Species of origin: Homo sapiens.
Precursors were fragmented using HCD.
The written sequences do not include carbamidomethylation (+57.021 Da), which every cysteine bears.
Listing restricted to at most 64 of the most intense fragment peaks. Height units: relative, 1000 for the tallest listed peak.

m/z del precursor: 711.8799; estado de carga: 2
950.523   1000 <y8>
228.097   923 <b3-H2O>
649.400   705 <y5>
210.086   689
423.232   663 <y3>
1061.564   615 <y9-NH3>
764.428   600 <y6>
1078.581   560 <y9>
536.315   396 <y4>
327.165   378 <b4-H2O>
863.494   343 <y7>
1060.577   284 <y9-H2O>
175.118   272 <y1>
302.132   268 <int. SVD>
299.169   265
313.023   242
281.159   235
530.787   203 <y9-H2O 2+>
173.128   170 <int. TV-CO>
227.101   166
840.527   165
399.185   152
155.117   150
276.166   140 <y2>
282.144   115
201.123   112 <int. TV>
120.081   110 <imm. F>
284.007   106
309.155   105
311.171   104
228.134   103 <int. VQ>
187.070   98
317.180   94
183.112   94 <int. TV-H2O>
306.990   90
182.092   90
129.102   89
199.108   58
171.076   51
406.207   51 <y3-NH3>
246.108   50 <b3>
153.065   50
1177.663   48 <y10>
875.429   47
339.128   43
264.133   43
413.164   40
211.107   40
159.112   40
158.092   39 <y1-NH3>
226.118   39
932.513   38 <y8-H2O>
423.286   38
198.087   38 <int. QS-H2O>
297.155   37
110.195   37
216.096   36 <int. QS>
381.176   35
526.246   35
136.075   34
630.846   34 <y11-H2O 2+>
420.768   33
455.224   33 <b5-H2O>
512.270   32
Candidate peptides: {"GSTVQSVDLIFTR": "firm, 99%"}
PTMs: none
Formula: C62H103N17O21
Error: -4.4 ppm
Backbone bonds with an ion: 10 of 12
Organism: Homo sapiens
Precursor neutral mass: 1421.745 Da
Stretches of unproven order: G1-T3